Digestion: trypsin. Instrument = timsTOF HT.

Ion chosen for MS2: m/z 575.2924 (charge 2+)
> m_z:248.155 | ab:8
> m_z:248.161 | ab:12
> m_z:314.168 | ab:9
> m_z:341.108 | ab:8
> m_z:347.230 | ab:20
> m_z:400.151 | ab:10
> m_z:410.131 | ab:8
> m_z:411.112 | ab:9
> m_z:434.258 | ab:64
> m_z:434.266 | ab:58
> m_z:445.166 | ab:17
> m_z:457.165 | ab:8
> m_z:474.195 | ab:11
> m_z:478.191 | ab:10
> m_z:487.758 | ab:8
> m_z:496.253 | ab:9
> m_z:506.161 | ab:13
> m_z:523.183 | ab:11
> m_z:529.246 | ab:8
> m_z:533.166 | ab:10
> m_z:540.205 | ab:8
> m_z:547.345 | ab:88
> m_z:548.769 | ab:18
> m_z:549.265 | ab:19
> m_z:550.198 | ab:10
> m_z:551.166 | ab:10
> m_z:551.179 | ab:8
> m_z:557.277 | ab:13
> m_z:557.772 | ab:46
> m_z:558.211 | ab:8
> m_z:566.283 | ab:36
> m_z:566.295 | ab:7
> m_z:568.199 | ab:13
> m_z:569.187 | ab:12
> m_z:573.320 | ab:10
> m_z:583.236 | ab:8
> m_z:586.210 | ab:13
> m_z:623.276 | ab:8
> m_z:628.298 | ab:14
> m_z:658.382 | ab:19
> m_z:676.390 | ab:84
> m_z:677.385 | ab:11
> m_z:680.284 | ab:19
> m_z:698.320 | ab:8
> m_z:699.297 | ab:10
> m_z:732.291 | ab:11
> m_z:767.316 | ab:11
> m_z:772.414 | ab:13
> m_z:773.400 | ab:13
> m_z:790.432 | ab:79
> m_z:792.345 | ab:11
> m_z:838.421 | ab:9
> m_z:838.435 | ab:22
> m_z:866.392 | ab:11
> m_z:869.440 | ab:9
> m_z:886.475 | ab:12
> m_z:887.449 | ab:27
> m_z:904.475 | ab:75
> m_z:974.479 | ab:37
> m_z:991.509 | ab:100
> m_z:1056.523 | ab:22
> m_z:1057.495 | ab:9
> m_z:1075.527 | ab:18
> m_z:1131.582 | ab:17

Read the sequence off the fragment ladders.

The precursor at m/z 575.2924, charge 2+, has a neutral mass of 1148.570 Da.

y ladder, starting at 19.018 for water plus a proton, read from the C-terminus:
y2 248.161: +229.143 = perhaps K + T (order unknown)
y3 347.230: +99.069 = V
y4 434.258: +87.028 = S
y5 547.345: +113.087 = L/I
y6 676.390: +129.045 = possibly E
y7 790.432: +114.042 = N
y8 904.475: +114.043 = N
y9 991.509: +87.034 = S
From the final y ion to the whole peptide (MH+): 158.07 = perhaps A + S, or G + T (order unknown)

These singly charged ions give only part of the sequence: [158.07 Da]SNN[129.045 Da]LSV[229.143 Da]. Each L may be isoleucine.

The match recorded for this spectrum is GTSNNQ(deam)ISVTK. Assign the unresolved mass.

158.07 Da is GT, whose residues add up to 158.069.
129.045 Da is Q(deam), whose residues add up to 129.043.
229.143 Da is TK, whose residues add up to 229.143.
Peptide mass: 1148.567 Da (calculated).

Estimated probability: 99%
Peak labels: y2 248.161, y3 347.230, y4 434.258, y5 547.345, y6 676.390, y7 790.432, y8 904.475, y9 991.509, y9^2+ 496.253, b5 474.195, y6-H2O 658.382, y7-H2O 772.414, y7-NH3 773.400, y8-NH3 887.449, y9-NH3 974.479, y10-NH3 1075.527, b5-NH3 457.165, b6-NH3 586.210, b7-NH3 699.297, precursor-H2O^2+ 566.283, internal SNNQ(deam) 445.166